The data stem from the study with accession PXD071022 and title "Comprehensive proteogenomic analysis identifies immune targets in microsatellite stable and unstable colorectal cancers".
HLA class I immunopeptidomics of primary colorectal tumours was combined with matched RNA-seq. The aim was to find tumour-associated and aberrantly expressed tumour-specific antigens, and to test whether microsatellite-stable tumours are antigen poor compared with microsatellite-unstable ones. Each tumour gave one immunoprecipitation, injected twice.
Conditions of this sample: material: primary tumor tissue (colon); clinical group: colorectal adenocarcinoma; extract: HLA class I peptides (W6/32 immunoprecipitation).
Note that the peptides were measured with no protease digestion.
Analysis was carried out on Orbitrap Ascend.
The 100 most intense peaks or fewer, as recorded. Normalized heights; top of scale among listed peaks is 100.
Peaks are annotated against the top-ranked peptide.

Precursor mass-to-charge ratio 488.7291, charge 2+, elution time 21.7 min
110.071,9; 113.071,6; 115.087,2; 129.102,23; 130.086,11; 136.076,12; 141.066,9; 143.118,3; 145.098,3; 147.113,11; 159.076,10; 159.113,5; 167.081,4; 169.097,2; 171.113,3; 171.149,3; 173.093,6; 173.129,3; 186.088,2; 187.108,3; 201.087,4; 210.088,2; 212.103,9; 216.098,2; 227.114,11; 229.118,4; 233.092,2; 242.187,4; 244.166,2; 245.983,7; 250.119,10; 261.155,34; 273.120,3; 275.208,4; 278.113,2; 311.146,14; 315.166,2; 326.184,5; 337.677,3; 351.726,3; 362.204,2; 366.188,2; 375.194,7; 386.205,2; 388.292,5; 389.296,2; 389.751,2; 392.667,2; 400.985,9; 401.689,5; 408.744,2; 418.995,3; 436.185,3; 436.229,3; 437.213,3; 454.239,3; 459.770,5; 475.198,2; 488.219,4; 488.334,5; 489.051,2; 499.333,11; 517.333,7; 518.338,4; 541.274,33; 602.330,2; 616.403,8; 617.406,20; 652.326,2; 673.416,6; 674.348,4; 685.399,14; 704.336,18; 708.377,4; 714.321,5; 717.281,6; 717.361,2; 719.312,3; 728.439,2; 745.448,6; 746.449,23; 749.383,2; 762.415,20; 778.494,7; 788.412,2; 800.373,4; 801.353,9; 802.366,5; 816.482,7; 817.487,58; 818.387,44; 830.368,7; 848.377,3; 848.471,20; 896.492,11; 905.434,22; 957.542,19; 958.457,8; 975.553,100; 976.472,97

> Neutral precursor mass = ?
975.444 Da, which is the difference m/z − 1.00728 multiplied by 2.

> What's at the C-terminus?
That is histidine (H).

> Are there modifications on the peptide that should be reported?
The answer is no.

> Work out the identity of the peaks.
818.387 is y7, 541.274 is y5, 704.336 is y6, 136.076 is imm Y, 227.114 is y2, 159.076 is b2, 801.353 is y7-NH3, 141.066 is b2-H2O, 110.071 is imm H, 326.184 is y3, 800.373 is y7-H2O, 273.120 is b3, 436.185 is b4, 454.239 is y4, 436.229 is y4-H2O, 437.213 is y4-NH3

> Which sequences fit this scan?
{"SANYSQVAH": "99%"}
Apparently also in the isolation window: GTAEVELKK (2+, m/z 487.78): 147.113 is y1, 275.208 is y2, 388.292 is y3, 517.333 is y4, 616.403 is y5, 745.448 is y6, 816.482 is y7